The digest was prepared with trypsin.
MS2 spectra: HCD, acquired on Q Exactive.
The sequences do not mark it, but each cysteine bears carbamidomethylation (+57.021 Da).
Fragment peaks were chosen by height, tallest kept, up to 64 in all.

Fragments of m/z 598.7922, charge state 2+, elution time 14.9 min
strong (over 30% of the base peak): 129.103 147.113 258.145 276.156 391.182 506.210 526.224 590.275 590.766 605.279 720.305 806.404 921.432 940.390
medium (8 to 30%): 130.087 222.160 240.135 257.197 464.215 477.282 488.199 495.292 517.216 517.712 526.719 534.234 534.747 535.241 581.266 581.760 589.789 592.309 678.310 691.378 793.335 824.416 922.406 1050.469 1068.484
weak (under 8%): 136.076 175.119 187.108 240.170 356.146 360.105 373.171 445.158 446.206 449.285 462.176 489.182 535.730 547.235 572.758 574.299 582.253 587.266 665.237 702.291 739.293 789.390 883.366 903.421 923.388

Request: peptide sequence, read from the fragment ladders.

Precursor neutral mass is 1195.570 Da (m/z 598.7922, charge state 2+).

y ladder, read from the C-terminal end, beginning with water plus a proton (19.018):
y1 147.113: +128.095 = K
y2 276.156: +129.043 = E
y3 391.182: +115.026 = D
y4 506.210: +115.028 = perhaps D
y5 605.279: +99.069 = V
y6 720.305: +115.026 = perhaps D
y7 883.366: +163.061 = Y
y8 940.390: +57.024 = G
y9 1068.484: +128.094 = K
From the end of the y ladder to the whole peptide (MH+): 128.09 = K

We read the b series from the N-terminus, starting from a proton (1.007):
b2 257.197: +256.190 = perhaps K + K
b4 477.282: +220.085 = maybe G + Y; order not shown
b5 592.309: +115.027 = perhaps D
b6 691.378: +99.069 = V
b7 806.404: +115.026 = perhaps D
b8 921.432: +115.028 = D
b9 1050.469: +129.037 = E
From the final b ion to the full peptide (MH+, water subtracted): 128.10 = K

What the steps support is KKGY(115.027 Da)V(115.026 Da)DEK; they leave the rest open.

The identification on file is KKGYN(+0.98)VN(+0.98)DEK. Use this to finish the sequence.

115.027 Da is N(+0.98), whose residues add up to 115.027.
115.026 Da is N(+0.98), whose residues add up to 115.027.
Calculated mass 1195.572 Da; observed 1195.570 Da.

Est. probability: 99%
Peak identities: 129.103 -> y1-H2O, 130.087 -> y1-NH3, 136.076 -> immonium Y, 147.113 -> y1, 240.170 -> b2-NH3, 257.197 -> b2, 258.145 -> y2-H2O, 276.156 -> y2, 360.105 -> N(+0.98)DE internal, 373.171 -> y3-H2O, 391.182 -> y3, 445.158 -> N(+0.98)VN(+0.98)D internal, 449.285 -> a4, 464.215 -> KGYN(+0.98) internal, 477.282 -> b4, 488.199 -> y4-H2O, 489.182 -> y4-NH3, 506.210 -> y4, 534.747 -> y9^2, 574.299 -> b5-H2O, 587.266 -> y5-H2O, 589.789 -> prec-H2O^2, 590.275 -> prec-NH3^2, 592.309 -> b5, 605.279 -> y5, 691.378 -> b6, 702.291 -> y6-H2O, 720.305 -> y6, 806.404 -> b7, 883.366 -> y7, 903.421 -> b8-H2O, 921.432 -> b8, 940.390 -> y8, 1050.469 -> b9, 1068.484 -> y9